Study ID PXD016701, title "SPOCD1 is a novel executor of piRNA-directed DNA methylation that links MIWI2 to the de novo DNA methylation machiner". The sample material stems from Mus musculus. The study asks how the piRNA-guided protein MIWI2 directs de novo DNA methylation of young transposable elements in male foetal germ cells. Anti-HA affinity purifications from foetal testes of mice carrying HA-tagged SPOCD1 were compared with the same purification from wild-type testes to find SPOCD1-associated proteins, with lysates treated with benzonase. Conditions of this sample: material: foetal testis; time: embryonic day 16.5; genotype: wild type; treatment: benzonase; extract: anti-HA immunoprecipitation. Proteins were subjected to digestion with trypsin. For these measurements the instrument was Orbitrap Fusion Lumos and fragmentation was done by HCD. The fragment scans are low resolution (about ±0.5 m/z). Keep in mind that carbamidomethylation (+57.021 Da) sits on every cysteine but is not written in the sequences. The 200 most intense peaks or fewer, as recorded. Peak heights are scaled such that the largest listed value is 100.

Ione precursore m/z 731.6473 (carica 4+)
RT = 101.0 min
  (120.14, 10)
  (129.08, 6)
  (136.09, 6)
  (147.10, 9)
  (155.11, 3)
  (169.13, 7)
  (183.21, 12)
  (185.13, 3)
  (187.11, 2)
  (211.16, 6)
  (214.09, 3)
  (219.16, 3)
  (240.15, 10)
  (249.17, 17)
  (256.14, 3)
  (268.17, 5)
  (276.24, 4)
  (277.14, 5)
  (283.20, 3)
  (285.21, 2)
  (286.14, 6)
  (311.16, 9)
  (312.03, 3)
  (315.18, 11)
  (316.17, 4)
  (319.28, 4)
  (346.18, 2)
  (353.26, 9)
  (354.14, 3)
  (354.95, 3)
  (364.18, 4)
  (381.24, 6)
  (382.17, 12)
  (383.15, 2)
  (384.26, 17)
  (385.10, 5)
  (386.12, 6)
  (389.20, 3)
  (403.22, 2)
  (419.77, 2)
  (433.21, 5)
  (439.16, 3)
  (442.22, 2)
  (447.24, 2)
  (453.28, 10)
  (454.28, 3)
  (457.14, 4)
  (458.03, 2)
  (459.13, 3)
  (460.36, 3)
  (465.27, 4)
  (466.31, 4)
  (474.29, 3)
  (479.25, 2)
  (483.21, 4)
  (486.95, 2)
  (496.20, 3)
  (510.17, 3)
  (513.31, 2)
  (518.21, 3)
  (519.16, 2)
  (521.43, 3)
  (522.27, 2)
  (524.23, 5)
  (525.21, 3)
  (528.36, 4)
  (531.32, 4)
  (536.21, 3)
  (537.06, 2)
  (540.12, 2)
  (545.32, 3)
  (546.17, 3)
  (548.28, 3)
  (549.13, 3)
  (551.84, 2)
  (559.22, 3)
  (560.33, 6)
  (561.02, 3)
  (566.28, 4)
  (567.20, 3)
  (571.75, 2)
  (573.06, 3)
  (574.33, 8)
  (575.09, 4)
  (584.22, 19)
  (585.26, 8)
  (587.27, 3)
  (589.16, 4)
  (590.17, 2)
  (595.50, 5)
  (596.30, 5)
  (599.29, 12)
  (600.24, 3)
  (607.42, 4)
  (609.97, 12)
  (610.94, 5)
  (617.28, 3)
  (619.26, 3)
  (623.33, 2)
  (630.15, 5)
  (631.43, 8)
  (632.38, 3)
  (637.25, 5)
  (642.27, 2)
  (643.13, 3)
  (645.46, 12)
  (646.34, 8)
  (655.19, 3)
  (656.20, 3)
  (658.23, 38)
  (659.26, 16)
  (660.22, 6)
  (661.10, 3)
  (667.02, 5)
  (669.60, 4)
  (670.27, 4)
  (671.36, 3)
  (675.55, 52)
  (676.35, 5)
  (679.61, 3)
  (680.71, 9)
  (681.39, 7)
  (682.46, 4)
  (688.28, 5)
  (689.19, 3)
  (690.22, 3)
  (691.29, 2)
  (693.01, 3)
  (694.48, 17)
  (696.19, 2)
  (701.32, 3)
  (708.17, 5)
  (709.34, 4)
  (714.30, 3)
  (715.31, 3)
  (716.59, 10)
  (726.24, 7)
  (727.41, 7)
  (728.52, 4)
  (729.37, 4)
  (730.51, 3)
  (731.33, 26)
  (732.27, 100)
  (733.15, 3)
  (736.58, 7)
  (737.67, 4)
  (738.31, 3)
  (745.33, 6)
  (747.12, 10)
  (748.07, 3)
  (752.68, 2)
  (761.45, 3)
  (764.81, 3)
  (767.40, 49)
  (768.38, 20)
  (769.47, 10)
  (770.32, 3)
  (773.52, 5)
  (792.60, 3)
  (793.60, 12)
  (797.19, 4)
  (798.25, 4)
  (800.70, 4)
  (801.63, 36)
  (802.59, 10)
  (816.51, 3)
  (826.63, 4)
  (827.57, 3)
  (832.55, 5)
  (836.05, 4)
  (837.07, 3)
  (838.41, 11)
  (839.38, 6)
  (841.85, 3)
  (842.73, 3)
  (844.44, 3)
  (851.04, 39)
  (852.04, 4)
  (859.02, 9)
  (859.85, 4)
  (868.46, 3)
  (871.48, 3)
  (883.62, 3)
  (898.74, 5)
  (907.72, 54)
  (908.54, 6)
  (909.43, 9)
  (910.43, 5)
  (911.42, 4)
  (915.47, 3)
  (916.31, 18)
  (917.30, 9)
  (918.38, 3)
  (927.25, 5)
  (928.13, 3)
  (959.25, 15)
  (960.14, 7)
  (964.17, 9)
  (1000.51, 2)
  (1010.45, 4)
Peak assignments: 147.10: y1, 315.18: y3, 386.12: y4, 457.14: y5, 528.36: y6, 599.29: y7, 670.27: y8, 767.40: y9, 384.26: y9^2, 838.41: y10, 909.43: y11, 1010.45: y12, 747.12: y18^2, 559.22: b5, 745.33: b7, 1000.51: b10, 574.33: b11^2, 609.97: b12^2, 645.46: b13^2, 716.59: b15^2, 129.08: y1-18, 120.14: Imm-F, 600.24: y7 isotope, 768.38: y9 isotope, 839.38: y10 isotope, 910.43: y11 isotope
Plausible peptides:
#1 VKAFLADPSAFAAAAPAAAATTAAPAAAAAPAK - 99%
Elemental formula: C133H211N35O39
Error: -0.1 ppm
Intensity explained: 18%
Backbone bonds with an ion: 18 of 32
Source protein: Large ribosomal subunit protein uL10 (Rplp0, P14869)
Protein positions: 265-297
Protein's organism: Mus musculus
Observed mass: 2922.560 Da